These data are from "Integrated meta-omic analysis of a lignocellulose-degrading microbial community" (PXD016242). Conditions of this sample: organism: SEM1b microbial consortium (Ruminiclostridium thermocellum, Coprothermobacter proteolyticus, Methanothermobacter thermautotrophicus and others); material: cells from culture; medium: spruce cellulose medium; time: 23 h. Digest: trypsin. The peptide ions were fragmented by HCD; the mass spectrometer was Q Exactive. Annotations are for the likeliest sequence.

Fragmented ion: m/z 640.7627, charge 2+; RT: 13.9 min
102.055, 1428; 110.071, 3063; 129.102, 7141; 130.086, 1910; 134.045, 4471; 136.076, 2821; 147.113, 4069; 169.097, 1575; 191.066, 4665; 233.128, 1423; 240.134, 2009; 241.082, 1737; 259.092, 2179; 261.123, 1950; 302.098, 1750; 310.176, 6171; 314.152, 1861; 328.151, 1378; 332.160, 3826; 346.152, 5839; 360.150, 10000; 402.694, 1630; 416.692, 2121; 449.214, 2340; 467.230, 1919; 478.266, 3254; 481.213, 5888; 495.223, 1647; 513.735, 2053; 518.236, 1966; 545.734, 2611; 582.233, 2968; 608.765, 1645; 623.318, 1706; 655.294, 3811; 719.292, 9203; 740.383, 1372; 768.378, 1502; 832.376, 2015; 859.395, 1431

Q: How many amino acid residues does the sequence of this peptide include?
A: Residues: 10.

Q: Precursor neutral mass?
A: Mass (neutral) 1279.511 Da, computed as (m/z − 1.00728) × 2.

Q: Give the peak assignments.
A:
134.05	y1
191.07	y2
582.23	b4
719.29	b5
360.15	b5 2+
832.38	b6
416.69	b6 2+
481.21	b7 2+
545.73	b8 2+
302.10	y3-H2O
518.24	b4-CH4SO
655.29	b5-CH4SO
768.38	b6-CH4SO
608.77	precursor-CH4SO 2+
241.08	int(EE-H2O)
259.09	int(EE)
102.06	imm E
110.07	imm H
136.08	imm Y

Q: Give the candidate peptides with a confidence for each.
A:
1. M(+15.99)RYDHIEEGD | 99%

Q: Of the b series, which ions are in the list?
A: b4, b5, b6, b7 and b8.

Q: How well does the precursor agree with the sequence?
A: The m/z should be 640.7642 in theory, so the error is -2.4 ppm.